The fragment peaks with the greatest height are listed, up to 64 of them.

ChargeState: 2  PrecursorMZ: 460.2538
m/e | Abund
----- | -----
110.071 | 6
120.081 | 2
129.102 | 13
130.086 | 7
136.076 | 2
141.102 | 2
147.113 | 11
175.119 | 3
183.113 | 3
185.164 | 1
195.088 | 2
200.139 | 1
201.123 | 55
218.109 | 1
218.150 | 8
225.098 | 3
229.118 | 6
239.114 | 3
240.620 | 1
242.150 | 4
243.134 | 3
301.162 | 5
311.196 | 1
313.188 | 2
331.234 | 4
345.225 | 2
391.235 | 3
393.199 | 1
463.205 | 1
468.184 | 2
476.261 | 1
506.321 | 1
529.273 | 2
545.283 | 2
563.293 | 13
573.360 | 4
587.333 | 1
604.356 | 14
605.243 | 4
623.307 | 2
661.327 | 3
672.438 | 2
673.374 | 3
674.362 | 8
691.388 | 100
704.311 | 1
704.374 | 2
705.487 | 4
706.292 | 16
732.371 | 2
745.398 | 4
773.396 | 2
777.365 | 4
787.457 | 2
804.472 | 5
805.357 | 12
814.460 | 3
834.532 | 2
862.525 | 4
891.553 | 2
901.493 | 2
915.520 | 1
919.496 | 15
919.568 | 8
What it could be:
1. DLSGRPFK: very strong
Mods: none; Theoretical neutral mass: 918.4923 Da; Precursor error: +0.8 ppm; Matched intensity: 63%; Cleavages seen: 5 of 7; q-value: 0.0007; Precursor neutral mass: 918.493 Da
Peak assignments: 691.388 -> y6; 201.123 -> a2; 919.496 -> precursor; 604.356 -> y5; 129.102 -> y1-H2O; 147.113 -> y1; 674.362 -> y6-NH3; 130.086 -> y1-NH3; 229.118 -> b2; 301.162 -> int(SGR); 804.472 -> y7; 745.398 -> a7; 391.235 -> y3; 673.374 -> y6-H2O; 529.273 -> b5; 773.396 -> b7; 120.081 -> immonium F; 587.333 -> y5-NH3
Probably mixed in: THSHQDVIELAK/3 at m/z 459.91, with 218.150 -> y2; 239.114 -> b2; 331.234 -> y3; 463.205 -> b4; 573.360 -> y5; 706.292 -> b6; 787.457 -> y7; 805.357 -> b7; 915.520 -> y8

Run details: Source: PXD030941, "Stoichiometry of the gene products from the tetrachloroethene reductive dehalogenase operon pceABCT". Digested with trypsin. The instrument used was Orbitrap Exploris 480.